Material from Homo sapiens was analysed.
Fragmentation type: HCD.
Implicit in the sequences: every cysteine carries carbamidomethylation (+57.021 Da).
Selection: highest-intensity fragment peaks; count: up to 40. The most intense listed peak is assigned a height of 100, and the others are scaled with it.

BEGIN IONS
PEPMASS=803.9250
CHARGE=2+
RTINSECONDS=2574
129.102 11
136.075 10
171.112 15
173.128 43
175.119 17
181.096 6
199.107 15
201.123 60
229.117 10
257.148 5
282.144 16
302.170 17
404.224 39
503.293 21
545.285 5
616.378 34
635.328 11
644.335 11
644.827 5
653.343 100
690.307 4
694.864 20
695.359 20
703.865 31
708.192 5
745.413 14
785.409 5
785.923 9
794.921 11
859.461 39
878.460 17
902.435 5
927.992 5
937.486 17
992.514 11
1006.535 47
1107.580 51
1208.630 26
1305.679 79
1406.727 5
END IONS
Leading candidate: SLTPTTFNELVTQR (confidence 99%)
Mods: none
Chemical formula: C70H115N19O24
Monoisotopic mass: 1605.8362 Da
Precursor error: -0.5 ppm
Explained intensity: 84%
Bond coverage: 11 of 13
Protein match: DnaJ homolog subfamily C member 10 (DNAJC10, Q8IXB1)
Position in protein: 560-573
Protein's organism: Homo sapiens
Assigned peaks:
171.11  internal TP-CO
173.13  a2
175.12  y1
181.10  internal TP-H2O
199.11  internal TP
201.12  b2
302.17  b3
404.22  y3
503.29  y4
545.29  y9-H2O++
616.38  y5
644.34  y11-H2O++
644.83  y11-NH3++
653.34  y11++
690.31  internal PTTFNE
694.86  y12-H2O++
695.36  y12-NH3++
703.87  y12++
745.41  y6
794.92  parent-H2O++
859.46  y7
1006.54  y8
1107.58  y9
1208.63  y10
1305.68  y11
1406.73  y12